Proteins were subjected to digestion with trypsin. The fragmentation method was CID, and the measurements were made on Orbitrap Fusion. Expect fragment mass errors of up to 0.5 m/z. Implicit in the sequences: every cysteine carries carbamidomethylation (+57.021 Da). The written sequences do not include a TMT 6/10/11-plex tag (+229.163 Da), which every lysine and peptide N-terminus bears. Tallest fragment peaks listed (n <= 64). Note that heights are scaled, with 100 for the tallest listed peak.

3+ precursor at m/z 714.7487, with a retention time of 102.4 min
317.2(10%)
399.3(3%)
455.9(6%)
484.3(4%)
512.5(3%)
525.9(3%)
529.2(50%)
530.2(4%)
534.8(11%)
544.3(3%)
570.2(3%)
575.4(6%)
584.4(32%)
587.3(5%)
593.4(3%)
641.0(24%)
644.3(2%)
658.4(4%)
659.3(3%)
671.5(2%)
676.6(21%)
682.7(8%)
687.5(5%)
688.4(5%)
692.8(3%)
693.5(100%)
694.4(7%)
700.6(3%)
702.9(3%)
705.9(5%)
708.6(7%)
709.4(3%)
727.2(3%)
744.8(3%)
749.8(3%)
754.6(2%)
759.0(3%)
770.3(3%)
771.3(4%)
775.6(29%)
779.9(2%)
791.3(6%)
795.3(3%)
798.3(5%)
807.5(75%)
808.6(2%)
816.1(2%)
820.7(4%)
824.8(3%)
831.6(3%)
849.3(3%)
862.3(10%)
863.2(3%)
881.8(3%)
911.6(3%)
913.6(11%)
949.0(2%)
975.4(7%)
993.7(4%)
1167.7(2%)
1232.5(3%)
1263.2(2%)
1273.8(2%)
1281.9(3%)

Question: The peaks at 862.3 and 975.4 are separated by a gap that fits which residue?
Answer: gap=113.1; residue=leucine or isoleucine (L/I); residue mass=113.1

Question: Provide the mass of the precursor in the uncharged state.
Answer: 2141.224 Da, where the mass equals 3 times (m/z − 1.00728).

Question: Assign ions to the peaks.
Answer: y3 (317.2); y5 (529.2); y6 (644.3); y7 (791.3); y8 (862.3); y9 (975.4); y12 (1232.5); b1 (587.3); b5++ (484.3); b6++ (534.8); b7 (1167.7); b7++ (584.4); b8++ (641.0); b9++ (676.6); b11++ (807.5); b13++ (913.6); b14++ (949.0); y5 13C (530.2); y8 13C (863.2)

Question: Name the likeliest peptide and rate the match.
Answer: KPLIGTVLAM(+15.99)DPDAAR (confidence 99%)

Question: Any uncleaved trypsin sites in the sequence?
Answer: Zero missed sites.

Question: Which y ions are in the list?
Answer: y3, y5, y6, y7, y8, y9 and y12.